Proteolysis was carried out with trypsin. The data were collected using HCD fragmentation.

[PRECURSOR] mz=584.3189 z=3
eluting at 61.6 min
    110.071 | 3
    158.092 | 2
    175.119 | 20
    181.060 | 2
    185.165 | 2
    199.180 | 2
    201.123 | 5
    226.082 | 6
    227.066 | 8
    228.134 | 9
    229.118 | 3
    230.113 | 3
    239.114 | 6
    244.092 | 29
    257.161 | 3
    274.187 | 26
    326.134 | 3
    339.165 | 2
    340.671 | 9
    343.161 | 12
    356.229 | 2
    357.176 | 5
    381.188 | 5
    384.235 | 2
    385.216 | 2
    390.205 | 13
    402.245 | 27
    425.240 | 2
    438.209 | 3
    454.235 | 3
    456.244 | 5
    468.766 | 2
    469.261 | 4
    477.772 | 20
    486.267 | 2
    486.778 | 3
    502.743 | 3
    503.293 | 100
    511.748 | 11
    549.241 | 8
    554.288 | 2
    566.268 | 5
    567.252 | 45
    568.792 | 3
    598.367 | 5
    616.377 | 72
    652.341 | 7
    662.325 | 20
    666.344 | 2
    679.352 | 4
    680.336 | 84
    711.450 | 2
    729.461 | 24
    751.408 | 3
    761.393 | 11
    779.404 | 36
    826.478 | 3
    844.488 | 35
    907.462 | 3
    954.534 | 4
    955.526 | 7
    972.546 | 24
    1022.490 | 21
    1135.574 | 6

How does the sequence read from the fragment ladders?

Precursor record: m/z 584.3189 | charge 3+ | neutral mass 1749.935 Da.

y series read C-terminus first; origin at water plus a proton (19.018):
y1 175.119: +156.101 = R
y2 274.187: +99.068 = V
y3 402.245: +128.058 = Q
y4 503.293: +101.048 = T
y5 616.377: +113.084 = L/I
y6 729.461: +113.084 = L/I
y7 844.488: +115.027 = D
y8 972.546: +128.058 = Q
Whole peptide (MH+) minus the last y ion: 778.40 = an unresolved gap

Reading from the N-terminal end, the b series starts at a proton (1.007):
b2 239.114: +238.107 = a gap (could be H + T, in either order)
b4 381.188: +142.074 = a gap consistent with A + A
b5 438.209: +57.021 = G
b6 567.252: +129.043 = a gap consistent with E
b7 680.336: +113.084 = L/I
b8 779.404: +99.068 = V
b9 907.462: +128.058 = Q
b10 1022.490: +115.028 = D
b11 1135.574: +113.084 = L/I

From these steps alone: (238.107 Da)(142.074 Da)G(129.043 Da)LVQDLLTQVR. L is written for L/I.

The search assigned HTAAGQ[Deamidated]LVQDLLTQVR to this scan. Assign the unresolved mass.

238.107 = HT (calculated 238.107)
142.074 = AA (calculated 142.074)
129.043 = Q[Deamidated] (calculated 129.043)
Total: 1749.937 Da calculated, 1749.935 Da from the precursor.

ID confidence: 99%
Matched peaks: imm H at 110.071; y1-NH3 at 158.092; y1 at 175.119; internal-DL-CO at 201.123; internal-VQ at 228.134; internal-DL at 229.118; internal-TQ at 230.113; b2 at 239.114; internal-QD at 244.092; y2-NH3 at 257.161; y2 at 274.187; b7++ at 340.671; internal-VQD at 343.161; y6-H2O++ at 356.229; internal-QDL at 357.176; b4 at 381.188; y3-H2O at 384.235; y3-NH3 at 385.216; b8++ at 390.205; y3 at 402.245; b5 at 438.209; b9++ at 454.235; internal-LVQD at 456.244; y8-H2O++ at 477.772; y4-NH3 at 486.267; y8++ at 486.778; b10-H2O++ at 502.743; y4 at 503.293; b10++ at 511.748; b6-H2O at 549.241; b6 at 567.252; y5-H2O at 598.367; y5 at 616.377; a7 at 652.341; b7-H2O at 662.325; b13-H2O++ at 666.344; b7 at 680.336; y6-H2O at 711.450; y6 at 729.461; a8 at 751.408; b8-H2O at 761.393; b8 at 779.404; y7-H2O at 826.478; y7 at 844.488; b9 at 907.462; y8-H2O at 954.534; y8-NH3 at 955.526; y8 at 972.546; b10 at 1022.490; b11 at 1135.574